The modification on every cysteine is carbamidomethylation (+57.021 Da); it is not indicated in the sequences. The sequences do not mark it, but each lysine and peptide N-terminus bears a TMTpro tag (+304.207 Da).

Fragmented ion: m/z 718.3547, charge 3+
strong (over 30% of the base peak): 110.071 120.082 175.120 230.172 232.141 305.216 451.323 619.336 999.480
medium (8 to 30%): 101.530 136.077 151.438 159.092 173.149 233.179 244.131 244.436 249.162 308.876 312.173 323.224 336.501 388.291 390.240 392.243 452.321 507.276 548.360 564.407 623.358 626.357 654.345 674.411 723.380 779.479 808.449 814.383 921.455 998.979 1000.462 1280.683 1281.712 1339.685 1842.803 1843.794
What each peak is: y1 +R (175.120), y2 +G (232.141), y4 +KD (779.479), y4++ (390.240), y8 (1339.685), b1 +S (392.243), b2 +D (507.276), b3 +F (654.345), b4 +C (814.383), b5 +W (1000.462), a3 (626.357), imm. F (120.082), imm. W (159.092), whole tag (305.216)
Best match: SDFCWCVDKDGR
Match confidence: 99%
Molecular formula: C80[13C]14H143N21[15N]4O28S2 | Precursor mass error: +4.4 ppm | Intensity explained: 39% | Bonds covered: 8 of 11 | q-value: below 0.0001 | Residues the ladder does not order: C6-D8, K9-D10

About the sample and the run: The biological source of the sample is Mus musculus. Recorded for this sample: material: medial prefrontal cortex. Cleavage enzyme: trypsin. Instrument: Orbitrap Fusion Lumos.